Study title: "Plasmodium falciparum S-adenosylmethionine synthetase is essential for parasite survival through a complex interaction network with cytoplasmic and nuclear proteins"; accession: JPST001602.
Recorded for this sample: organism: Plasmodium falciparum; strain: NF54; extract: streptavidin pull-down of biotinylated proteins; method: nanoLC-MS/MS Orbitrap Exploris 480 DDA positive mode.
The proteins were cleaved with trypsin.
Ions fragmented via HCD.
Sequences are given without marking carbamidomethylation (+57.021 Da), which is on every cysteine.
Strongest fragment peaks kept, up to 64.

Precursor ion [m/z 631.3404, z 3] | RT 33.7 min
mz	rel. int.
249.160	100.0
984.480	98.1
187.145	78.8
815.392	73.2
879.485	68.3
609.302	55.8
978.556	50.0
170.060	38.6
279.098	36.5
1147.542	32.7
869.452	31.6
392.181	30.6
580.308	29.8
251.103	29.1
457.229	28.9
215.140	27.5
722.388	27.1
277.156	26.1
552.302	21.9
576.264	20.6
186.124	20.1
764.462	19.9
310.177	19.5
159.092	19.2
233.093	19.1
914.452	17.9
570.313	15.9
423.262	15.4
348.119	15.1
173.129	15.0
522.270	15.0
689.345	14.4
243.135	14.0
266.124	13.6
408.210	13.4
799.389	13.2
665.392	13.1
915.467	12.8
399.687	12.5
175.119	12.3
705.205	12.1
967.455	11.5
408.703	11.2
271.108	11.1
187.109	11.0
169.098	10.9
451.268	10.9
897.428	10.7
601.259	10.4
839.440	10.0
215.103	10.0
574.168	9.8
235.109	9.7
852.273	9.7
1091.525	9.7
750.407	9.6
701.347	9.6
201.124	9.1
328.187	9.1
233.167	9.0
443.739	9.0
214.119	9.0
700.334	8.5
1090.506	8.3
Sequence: TLDKENNVVDVIELYK (99%)
Mods: none; Formula: C84H138N20O29; Calculated monoisotopic mass: 1890.9939 Da; Share of listed intensity explained: 33%; Bond coverage: 10 of 15; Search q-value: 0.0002; Measured neutral mass: 1890.999 Da
Fragment matches:
187.145 → a2
815.392 → b7
879.485 → y7
978.556 → y8
457.229 → int DVIE
215.140 → b2
552.302 → y4
764.462 → y6
310.177 → y2
914.452 → b8
423.262 → y3
665.392 → y5
399.687 → b7-NH3^2
897.428 → b8-NH3
839.440 → y14^2
701.347 → b6
328.187 → int DVI
Probable co-eluting peptide: IYDFLSNNFK [z=2] - b2 277.156, b3 392.181, y4 522.270, y5 609.302, y6 722.388, y7 869.452, b8 967.455, y8 984.480, y9 1147.542